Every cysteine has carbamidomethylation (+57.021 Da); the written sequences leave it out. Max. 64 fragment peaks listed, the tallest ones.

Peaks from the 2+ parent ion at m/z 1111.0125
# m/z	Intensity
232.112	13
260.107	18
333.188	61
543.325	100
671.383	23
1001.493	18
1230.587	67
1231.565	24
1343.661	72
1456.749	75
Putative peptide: FDGN(+0.98)ACVLLNN(+0.98)NSEQPIGTR (moderate); FDGN(+0.98)ACVLLN(+0.98)NNSEQPIGTR (very weak)
The site of the modification is ambiguous.
Species: Escherichia coli
Fragment matches for the first candidate: 232.112 internal-CV-CO, 260.107 internal-CV, 333.188 y3, 543.325 y5, 671.383 y6, 1001.493 y9, 1230.587 y11, 1343.661 y12, 1456.749 y13

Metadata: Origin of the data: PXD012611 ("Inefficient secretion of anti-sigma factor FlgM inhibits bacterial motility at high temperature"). The sample was prepared from Escherichia coli. Sample details: run type: fraction series; material: cells; pool: peptides of all growth temperatures (37°C and 42°C); extract: high pH reversed-phase peptide fraction. The protein sample was treated with trypsin for digestion. Tandem mass spectra were obtained on Q Exactive.